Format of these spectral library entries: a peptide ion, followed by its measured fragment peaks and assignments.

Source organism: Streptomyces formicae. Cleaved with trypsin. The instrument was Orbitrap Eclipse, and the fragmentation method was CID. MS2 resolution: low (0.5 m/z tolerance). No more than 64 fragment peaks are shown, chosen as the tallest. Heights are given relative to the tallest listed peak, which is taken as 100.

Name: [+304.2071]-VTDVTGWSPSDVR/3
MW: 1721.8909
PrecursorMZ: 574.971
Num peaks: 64
274.19 52 y(2)
275.17 11
287.18 6 y(5)++
401.73 8
402.16 5
410.77 26
411.22 10
423.64 12 y(7)++
424.12 8
430.27 28 b(6)-H2O++
430.76 19
439.76 6
443.30 10
444.08 7
451.29 64
452.28 32
452.77 7
453.40 6
502.78 11 y(9)++
503.26 14
517.19 15
517.77 13
518.27 14
518.73 15
530.33 8
532.24 29
532.74 46 b(7)++
540.11 100
540.66 32
549.15 9
550.41 9
557.30 18
558.29 14
561.80 9
562.96 8
566.34 72
587.34 15
587.83 15
632.37 8
633.32 8
636.36 14
636.86 55
637.41 34
638.01 8
660.34 60 y(6) or y(12)++
661.32 28
662.37 7
716.28 9
716.83 17
717.36 6
719.40 21 b(4)
720.49 10 b(4) M+1
775.44 7
783.36 6
788.96 5
820.45 20 b(5)
821.46 9 b(5) M+1
846.35 15 y(7)
847.36 15
877.48 38 b(6)
878.45 30
879.38 7
903.42 11 y(8)
904.52 11
Certainty: high

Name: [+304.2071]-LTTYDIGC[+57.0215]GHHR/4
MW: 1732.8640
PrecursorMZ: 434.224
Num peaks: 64
175.12 1
207.16 1
230.12 2
287.65 1
301.65 5
302.21 1
305.17 2
307.15 1
344.15 1
362.14 6 y(6)++
362.63 2
372.22 7
372.63 2
374.19 1
378.23 2
383.17 5
383.73 1
384.97 3
388.28 2
392.24 1
398.06 1
398.95 1
405.82 7
406.27 7
407.90 1
412.24 1
413.18 4
416.18 7
417.16 2
418.25 3 b(1)
418.81 22 y(7)++
419.54 2
420.91 1
422.57 1
423.11 1
425.32 100
476.18 16 y(8)++
476.70 7
479.73 1
501.26 3
502.30 1
506.25 2
519.33 4 b(2)
536.27 5
536.71 2
537.08 1
557.73 9 y(9)++
558.25 6
561.30 3
561.79 2
563.84 2
564.71 2
571.19 1
572.25 2
572.79 3
573.35 2
596.79 2
599.16 1
602.43 2 b(3)-H2O
608.24 8 y(10)++
608.77 4
620.37 4 b(3)
621.51 1 b(3) M+1
661.30 4
Certainty: high

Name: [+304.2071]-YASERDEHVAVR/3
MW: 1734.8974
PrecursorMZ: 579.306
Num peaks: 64
175.11 6 y(1)
345.20 4 y(3)
444.30 5 y(4)
451.30 4
456.20 12 b(5)++
464.50 4
465.25 17
465.79 3
477.89 3
488.23 9
488.62 7
491.30 23 y(8)++
491.83 7
513.74 29 b(6)++
514.25 7
518.32 4
521.23 5
527.34 6
544.19 10
547.25 5
553.26 4
559.42 36
561.32 20
562.22 8
564.36 20 y(5)-NH3
565.24 4 y(5)-NH3 M+1
567.91 22
569.39 5
570.32 9
570.81 4
571.22 4
573.35 22 precursor-H2O+++
573.83 7
634.93 3 y(11)++
646.79 12 b(8)++
647.41 6
696.36 11 b(9)++
710.42 18 y(6)
711.28 3 y(6) M+1
731.87 28 b(10)++
732.37 16
737.86 3
753.91 6
755.38 13 b(4)
767.34 5
779.78 4
781.38 39 b(11)++
781.91 25
782.44 9
787.90 4
788.36 29
788.85 26
789.39 24
789.88 40
790.39 70
790.88 100
791.46 63
802.85 3
803.87 5
804.44 10
804.87 12
805.34 3
807.39 7
825.44 7 y(7)
Certainty: high

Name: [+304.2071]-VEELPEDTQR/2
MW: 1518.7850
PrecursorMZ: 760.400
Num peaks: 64
303.10 3 y(2)
305.13 4
376.26 7 a(1)
404.24 62 y(3) or b(1)
505.21 3
519.23 14 y(4)
531.28 4
532.26 4
533.34 17 b(2)
586.34 4
587.35 10
611.31 5
634.50 3 a(3)
645.27 3
662.36 38 b(3)
673.47 3
685.35 3
687.42 3
702.31 6
702.87 4
703.76 4
707.79 4
708.33 6
716.25 8
716.58 6
724.37 6
725.49 9
727.40 4 y(6)-H2O
728.37 5 y(6)-NH3
738.34 8
739.36 4
742.42 43
743.33 10
745.36 26 y(6)
746.20 5 y(6) M+1
747.52 4 a(4)
751.50 31 precursor-H2O++
775.44 36 b(4)
858.44 22 y(7)
987.50 10 y(8)
1001.53 22 b(6)
1098.55 5
1116.57 100 y(9) or b(7)
1117.55 18
1215.58 6
1216.57 3
1217.61 6 b(8)
1277.64 3
1278.62 4
1288.62 3
1290.63 8
1291.66 3
1344.62 3
1345.62 8 b(9)
1358.73 10
1359.70 43
1360.73 13
1361.70 16
1362.71 44
1363.68 27
1364.68 22
1365.70 18
1366.67 3
1388.63 3
Certainty: high